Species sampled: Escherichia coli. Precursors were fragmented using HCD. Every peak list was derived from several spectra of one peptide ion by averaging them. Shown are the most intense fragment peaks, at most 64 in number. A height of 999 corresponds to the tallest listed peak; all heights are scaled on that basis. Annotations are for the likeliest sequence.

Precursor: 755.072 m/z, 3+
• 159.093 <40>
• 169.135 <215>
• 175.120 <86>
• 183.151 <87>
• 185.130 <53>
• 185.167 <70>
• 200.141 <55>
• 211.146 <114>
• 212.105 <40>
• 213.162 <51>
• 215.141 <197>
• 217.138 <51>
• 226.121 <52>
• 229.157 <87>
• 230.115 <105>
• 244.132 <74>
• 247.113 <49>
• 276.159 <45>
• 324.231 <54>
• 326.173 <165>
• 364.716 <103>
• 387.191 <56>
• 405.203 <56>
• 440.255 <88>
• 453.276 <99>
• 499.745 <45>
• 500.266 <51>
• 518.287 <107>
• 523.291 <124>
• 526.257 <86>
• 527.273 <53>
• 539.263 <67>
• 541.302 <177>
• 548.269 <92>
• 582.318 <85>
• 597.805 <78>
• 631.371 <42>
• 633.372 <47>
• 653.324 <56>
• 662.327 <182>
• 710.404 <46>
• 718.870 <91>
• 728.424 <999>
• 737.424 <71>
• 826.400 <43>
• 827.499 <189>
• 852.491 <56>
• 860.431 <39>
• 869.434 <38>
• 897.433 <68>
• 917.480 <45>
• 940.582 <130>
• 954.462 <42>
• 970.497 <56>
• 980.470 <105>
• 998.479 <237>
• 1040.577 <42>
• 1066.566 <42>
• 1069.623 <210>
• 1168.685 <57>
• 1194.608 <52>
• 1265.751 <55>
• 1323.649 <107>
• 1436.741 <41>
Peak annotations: y2 +EK 276.159, y3 +E 405.203, y4 +L 518.287, y5 +L 631.371, y6 +P 728.424, y6++ 364.716, y7 +V 827.499, y8 +L 940.582, y9 +E 1069.623, y10 +V 1168.685, y11 +P 1265.751, y11++ 633.372, b2 +AK 200.141, b4 +YH 500.266, b6 +YY 826.400, b7 +A 897.433, b8 +T 998.479, b8++ 499.745, b9++ +P 548.269, b10 +V 1194.608, b10++ 597.805, b11 +E 1323.649, b11++ 662.327, b12 +L 1436.741, b12++ 718.870, y3-H2O 387.191, y6-H2O 710.404, b8-H2O 980.470, b9-H2O++ 539.263, b11-H2O++ 653.324, a7 869.434, a8 970.497, PL-CO internal 183.151, LV-CO internal 185.167, PL internal 211.146, LV internal 213.162, PLL internal 324.231, PVE internal 326.173, PLLE internal 453.276, PLLEE internal 582.318
Proposed sequence: AKYHYYATPVELVPLLEEK 0.99
PTMs: none
Molecular formula: C108H163N23O30
Monoisotopic mass: 2262.1936 Da
Bond coverage: 14 of 18
Source protein: Uncharacterized tRNA/rRNA methyltransferase LasT (lasT, P37005)
Residues: 83-101
Taxon: Escherichia coli
Order not shown by the fragments: A1-K2, Y3-H4, E18-K19